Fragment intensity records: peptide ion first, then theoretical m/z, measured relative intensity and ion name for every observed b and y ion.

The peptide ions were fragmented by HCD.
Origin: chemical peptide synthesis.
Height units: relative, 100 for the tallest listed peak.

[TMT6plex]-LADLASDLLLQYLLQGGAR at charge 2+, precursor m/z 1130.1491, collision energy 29
ion 175.119: 23 y1
ion 343.254: 52 b1
ion 360.199: 7 y4
ion 414.291: 27 b2
ion 529.318: 100 b3
ion 601.342: 14 y6
ion 642.402: 82 b4
ion 713.440: 34 b5
ion 714.426: 16 y7
ion 800.472: 12 b6
ion 877.489: 11 y8
ion 915.498: 59 b7
ion 1005.548: 16 y9
ion 1028.583: 25 b8
ion 1118.632: 12 y10
ion 1141.667: 38 b9
ion 1231.716: 14 y11
ion 1254.751: 24 b10
ion 1344.800: 30 y12
ion 1382.809: 18 b11
ion 1459.827: 14 y13
ion 1546.859: 21 y14
ion 1617.896: 18 y15
ion 1730.980: 30 y16
ion 1772.041: 9 b14
ion 1917.044: 16 y18

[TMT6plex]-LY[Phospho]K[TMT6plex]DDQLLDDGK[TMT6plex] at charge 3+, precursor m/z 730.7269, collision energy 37
ion 343.254: 20 b1
ion 376.276: 16 y1
ion 433.297: 76 y2
ion 472.275: 4 b3 2+
ion 529.788: 37 b4 2+
ion 548.324: 41 y3
ion 587.302: 100 b5 2+
ion 651.331: 32 b6 2+
ion 663.351: 32 y4
ion 707.873: 26 b7 2+
ion 764.415: 9 b8 2+
ion 776.435: 25 y5
ion 802.948: 3 y10 2+
ion 821.928: 18 b9 2+
ion 879.442: 17 b10 2+
ion 889.519: 9 y6
ion 924.463: 4 y11 2+
ion 1132.605: 8 y8
ion 1173.596: 2 b5
ion 1247.632: 2 y9
ion 1414.738: 2 b7

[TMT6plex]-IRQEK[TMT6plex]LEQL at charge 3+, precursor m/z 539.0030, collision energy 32
ion 132.102: 64 y1
ion 250.181: 100 b2 2+
ion 260.160: 71 y2
ion 314.211: 36 b3 2+
ion 343.254: 36 b1
ion 378.732: 79 b4 2+
ion 389.203: 14 y3
ion 499.355: 14 b2
ion 502.287: 7 y4
ion 557.361: 36 b5 2+
ion 613.903: 21 b6 2+
ion 636.877: 29 y8 2+
ion 678.424: 79 b7 2+
ion 742.453: 36 b8 2+
ion 859.545: 21 y5
ion 988.588: 7 y6
ion 1116.646: 7 y7

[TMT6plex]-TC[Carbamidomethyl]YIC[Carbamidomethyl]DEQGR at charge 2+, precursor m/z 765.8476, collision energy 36
ion 175.119: 27 y1
ion 232.140: 8 y2
ion 331.218: 28 b1
ion 360.199: 39 y3
ion 489.242: 100 y4
ion 491.249: 25 b2
ion 604.269: 8 y5
ion 654.312: 50 b3
ion 764.299: 21 y6
ion 767.396: 54 b4
ion 877.383: 16 y7
ion 927.427: 18 b5
ion 1040.447: 18 y8
ion 1042.453: 86 b6
ion 1171.496: 33 b7
ion 1200.477: 31 y9
ion 1299.555: 7 b8
ion 1356.576: 16 b9

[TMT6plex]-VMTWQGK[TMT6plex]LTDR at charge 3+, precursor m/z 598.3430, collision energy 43
ion 175.119: 100 y1
ion 290.146: 6 y2
ion 329.239: 47 b1
ion 391.194: 6 y3
ion 431.271: 1 y5 2+
ion 459.782: 3 y6 2+
ion 460.279: 32 b2
ion 504.278: 5 y4
ion 523.811: 3 y7 2+
ion 561.327: 33 b3
ion 616.851: 5 y8 2+
ion 645.376: 7 b7 2+
ion 667.375: 5 y9 2+
ion 732.895: 7 y10 2+
ion 747.406: 6 b4
ion 809.955: 6 b10 2+
ion 875.465: 4 b5
ion 918.557: 5 y6
ion 932.486: 3 b6
ion 1046.616: 3 y7
ion 1232.695: 3 y8
ion 1333.743: 1 y9
ion 1464.783: 2 y10

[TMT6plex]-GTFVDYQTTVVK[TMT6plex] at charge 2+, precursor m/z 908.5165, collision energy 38
ion 287.192: 24 b1
ion 376.276: 100 y1
ion 388.239: 44 b2
ion 475.344: 53 y2
ion 534.319: 1 y7 2+
ion 535.308: 48 b3
ion 574.413: 17 y3
ion 634.376: 26 b4
ion 675.460: 16 y4
ion 749.403: 81 b5
ion 776.508: 14 y5
ion 904.567: 6 y6
ion 912.466: 12 b6
ion 1040.525: 13 b7
ion 1067.630: 8 y7
ion 1141.573: 4 b8
ion 1182.657: 5 y8
ion 1242.620: 3 b9
ion 1281.725: 1 y9
ion 1341.689: 2 b10

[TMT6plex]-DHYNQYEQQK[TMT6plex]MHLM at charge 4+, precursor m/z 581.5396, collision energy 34
ion 150.058: 5 y1
ion 241.632: 18 b2 2+
ion 263.142: 8 y2
ion 323.163: 10 b3 2+
ion 345.197: 49 b1
ion 380.185: 46 b4 2+
ion 400.201: 12 y3
ion 444.214: 40 b5 2+
ion 482.256: 100 b2
ion 508.783: 2 y6 2+
ion 525.746: 9 b6 2+
ion 531.242: 2 y4
ion 572.812: 1 y7 2+
ion 590.267: 12 b7 2+
ion 598.305: 10 b10 3+
ion 637.333: 3 y8 2+
ion 645.319: 11 b3
ion 654.296: 4 b8 2+
ion 718.865: 4 y9 2+
ion 759.362: 9 b4
ion 839.916: 1 y11 2+
ion 887.421: 4 b5
ion 896.955: 1 b10 2+
ion 1050.484: 1 b6

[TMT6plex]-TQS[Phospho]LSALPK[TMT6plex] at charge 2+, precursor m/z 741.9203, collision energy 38
ion 331.218: 15 b1
ion 376.276: 10 y1
ion 459.276: 13 b2
ion 473.328: 100 y2
ion 586.413: 10 y3
ion 657.450: 7 y4
ion 744.482: 11 y5
ion 857.566: 6 y6
ion 1010.512: 3 b7

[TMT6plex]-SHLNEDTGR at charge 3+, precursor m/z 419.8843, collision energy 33
ion 175.119: 8 y1
ion 227.634: 25 b2 2+
ion 232.140: 5 y2
ion 284.176: 7 b3 2+
ion 317.202: 16 b1
ion 333.188: 38 y3
ion 341.198: 17 b4 2+
ion 405.719: 4 b5 2+
ion 448.215: 19 y4
ion 454.261: 100 b2
ion 463.232: 5 b6 2+
ion 471.225: 1 y8 2+
ion 567.345: 7 b3
ion 577.258: 21 y5
ion 681.388: 1 b4
ion 691.301: 39 y6
ion 804.385: 5 y7

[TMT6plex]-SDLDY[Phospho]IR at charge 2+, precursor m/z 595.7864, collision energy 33
ion 175.119: 72 y1
ion 288.203: 6 y2
ion 317.202: 10 b1
ion 432.229: 59 b2
ion 531.233: 66 y3
ion 545.313: 12 b3
ion 646.260: 7 y4
ion 660.340: 100 b4
ion 759.344: 38 y5
ion 874.371: 10 y6
ion 903.370: 44 b5
ion 1016.454: 20 b6

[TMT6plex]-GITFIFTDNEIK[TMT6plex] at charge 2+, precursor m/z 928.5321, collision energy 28
ion 287.192: 18 b1
ion 376.276: 100 y1
ion 400.276: 45 b2
ion 489.360: 38 y2
ion 501.323: 33 b3
ion 618.402: 8 y3
ion 648.392: 38 b4
ion 732.445: 82 y4
ion 761.476: 60 b5
ion 847.472: 16 y5
ion 908.544: 31 b6
ion 948.520: 25 y6
ion 1009.592: 8 b7
ion 1095.588: 50 y7
ion 1124.619: 44 b8
ion 1208.672: 19 y8
ion 1238.662: 5 b9
ion 1355.741: 11 y9
ion 1367.704: 24 b10
ion 1456.788: 15 y10
ion 1480.788: 17 b11

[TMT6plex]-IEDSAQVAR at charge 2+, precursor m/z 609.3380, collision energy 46
ion 175.119: 100 y1
ion 246.156: 14 y2
ion 343.254: 16 b1
ion 345.224: 4 y3
ion 472.297: 14 b2
ion 473.283: 4 y4
ion 544.320: 5 y5
ion 587.324: 42 b3
ion 631.352: 45 y6
ion 674.356: 41 b4
ion 745.393: 29 b5
ion 746.379: 17 y7
ion 873.452: 20 b6
ion 875.422: 9 y8

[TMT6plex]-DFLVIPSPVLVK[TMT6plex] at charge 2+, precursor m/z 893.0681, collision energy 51
ion 345.197: 100 b1
ion 376.276: 17 y1
ion 475.344: 9 y2
ion 492.266: 86 b2
ion 588.428: 6 y3
ion 605.350: 54 b3
ion 704.418: 15 b4
ion 784.549: 2 y5
ion 817.502: 2 b5